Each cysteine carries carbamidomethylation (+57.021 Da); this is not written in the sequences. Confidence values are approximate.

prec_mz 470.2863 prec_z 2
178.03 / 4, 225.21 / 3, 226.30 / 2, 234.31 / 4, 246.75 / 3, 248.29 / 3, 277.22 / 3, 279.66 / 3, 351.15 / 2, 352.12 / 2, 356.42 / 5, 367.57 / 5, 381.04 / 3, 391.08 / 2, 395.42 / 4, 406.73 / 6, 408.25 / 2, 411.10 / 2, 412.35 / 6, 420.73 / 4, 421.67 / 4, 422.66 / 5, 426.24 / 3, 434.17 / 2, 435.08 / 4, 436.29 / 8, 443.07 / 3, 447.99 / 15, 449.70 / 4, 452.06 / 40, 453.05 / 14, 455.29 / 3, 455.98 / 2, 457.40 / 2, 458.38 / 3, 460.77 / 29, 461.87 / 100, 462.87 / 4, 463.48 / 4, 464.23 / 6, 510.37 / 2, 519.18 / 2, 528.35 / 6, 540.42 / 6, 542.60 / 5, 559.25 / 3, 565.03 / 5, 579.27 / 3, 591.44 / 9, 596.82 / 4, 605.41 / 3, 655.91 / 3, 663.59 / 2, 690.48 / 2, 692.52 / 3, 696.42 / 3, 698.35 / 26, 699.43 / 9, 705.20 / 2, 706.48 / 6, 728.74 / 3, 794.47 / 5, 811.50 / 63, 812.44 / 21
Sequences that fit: {"KLGLFFSK": "95%"}
Elemental formula: C47H74N10O10
Precursor mass error: -0.9 ppm
Bonds covered: 4 of 7
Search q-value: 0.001
Protein: Short transient receptor potential channel 5 (Trpc5, Q9QX29)
Neutral mass: 938.558 Da
Fragment annotation:
178.03 / 4 (n/a), 225.21 / 3 (b2-NH3), 226.30 / 2 (n/a), 234.31 / 4 (y2), 246.75 / 3 (n/a), 248.29 / 3 (n/a), 277.22 / 3 (n/a), 279.66 / 3 (n/a), 351.15 / 2 (n/a), 352.12 / 2 (n/a), 356.42 / 5 (n/a), 367.57 / 5 (n/a), 381.04 / 3 (n/a), 391.08 / 2 (n/a), 395.42 / 4 (n/a), 406.73 / 6 (n/a), 408.25 / 2 (n/a), 411.10 / 2 (n/a), 412.35 / 6 (b4), 420.73 / 4 (n/a), 421.67 / 4 (n/a), 422.66 / 5 (n/a), 426.24 / 3 (n/a), 434.17 / 2 (n/a), 435.08 / 4 (n/a), 436.29 / 8 (n/a), 443.07 / 3 (n/a), 447.99 / 15 (n/a), 449.70 / 4 (n/a), 452.06 / 40 (n/a), 453.05 / 14 (n/a), 455.29 / 3 (n/a), 455.98 / 2 (n/a), 457.40 / 2 (n/a), 458.38 / 3 (n/a), 460.77 / 29 (n/a), 461.87 / 100 (n/a), 462.87 / 4 (n/a), 463.48 / 4 (n/a), 464.23 / 6 (n/a), 510.37 / 2 (y4-H2O), 519.18 / 2 (n/a), 528.35 / 6 (y4), 540.42 / 6 (n/a), 542.60 / 5 (n/a), 559.25 / 3 (n/a), 565.03 / 5 (n/a), 579.27 / 3 (n/a), 591.44 / 9 (n/a), 596.82 / 4 (n/a), 605.41 / 3 (n/a), 655.91 / 3 (n/a), 663.59 / 2 (n/a), 690.48 / 2 (n/a), 692.52 / 3 (n/a), 696.42 / 3 (n/a), 698.35 / 26 (y6), 699.43 / 9 (y6 M+1), 705.20 / 2 (n/a), 706.48 / 6 (b6), 728.74 / 3 (n/a), 794.47 / 5 (y7-NH3), 811.50 / 63 (y7), 812.44 / 21 (y7 M+1)

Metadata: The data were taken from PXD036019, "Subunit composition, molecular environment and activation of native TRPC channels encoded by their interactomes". The study covers Mus musculus and Rattus norvegicus. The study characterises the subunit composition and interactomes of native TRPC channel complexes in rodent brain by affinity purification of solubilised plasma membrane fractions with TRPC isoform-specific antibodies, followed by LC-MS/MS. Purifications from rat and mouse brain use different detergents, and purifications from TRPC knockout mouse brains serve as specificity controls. Sample conditions: material: brain plasma membrane-enriched fraction; genotype: wild type; extract: solubilised in ComplexioLyte CL-47. Proteins were digested with trypsin. Fragment m/z values are accurate only to about 0.5.